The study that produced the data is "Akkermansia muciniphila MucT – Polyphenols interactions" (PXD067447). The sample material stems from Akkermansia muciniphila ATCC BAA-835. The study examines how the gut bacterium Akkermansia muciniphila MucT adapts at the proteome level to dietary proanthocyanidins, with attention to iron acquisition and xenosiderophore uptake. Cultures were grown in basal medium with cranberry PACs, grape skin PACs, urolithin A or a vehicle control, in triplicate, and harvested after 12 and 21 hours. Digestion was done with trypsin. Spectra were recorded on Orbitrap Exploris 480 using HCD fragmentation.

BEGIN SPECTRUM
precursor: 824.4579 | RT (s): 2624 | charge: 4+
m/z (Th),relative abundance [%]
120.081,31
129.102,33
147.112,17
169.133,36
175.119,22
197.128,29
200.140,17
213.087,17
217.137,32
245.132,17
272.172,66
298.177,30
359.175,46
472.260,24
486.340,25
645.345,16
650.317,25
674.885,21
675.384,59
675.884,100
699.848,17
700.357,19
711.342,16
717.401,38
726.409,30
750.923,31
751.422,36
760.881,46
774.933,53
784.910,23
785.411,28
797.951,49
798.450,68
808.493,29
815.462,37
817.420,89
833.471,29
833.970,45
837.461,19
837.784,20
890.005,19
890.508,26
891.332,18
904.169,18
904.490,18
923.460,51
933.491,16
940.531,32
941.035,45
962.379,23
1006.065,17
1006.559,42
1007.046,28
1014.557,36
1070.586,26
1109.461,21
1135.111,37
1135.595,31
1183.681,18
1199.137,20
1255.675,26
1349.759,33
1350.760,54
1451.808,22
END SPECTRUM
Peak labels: [(129.102, "y1-H2O"), (147.112, "y1"), (200.140, "y3-NH3 2+"), (217.137, "a2"), (245.132, "b2"), (359.175, "b3"), (472.260, "b4"), (797.951, "y15 2+"), (798.450, "y15 2+ isotope"), (833.471, "y16 2+"), (833.970, "y16 2+ isotope"), (837.461, "y23 3+"), (890.005, "y17 2+"), (890.508, "y17 2+ isotope"), (904.169, "y25 3+"), (940.531, "y18 2+"), (941.035, "y18 2+ isotope"), (1006.065, "y19 2+"), (1070.586, "y20 2+"), (1135.111, "y21 2+"), (1183.681, "y11"), (1199.137, "y22 2+"), (1255.675, "y23 2+")]
Match: IMNLLTVLQEQ(+0.98)MTLAPDAKPDKAGVEAIRK (tentative) / IMNLLTVLQEQMTLAPDAKPDKAGVEAIRK at M+1 (doubtful)
Precursor neutral mass: 3293.802 Da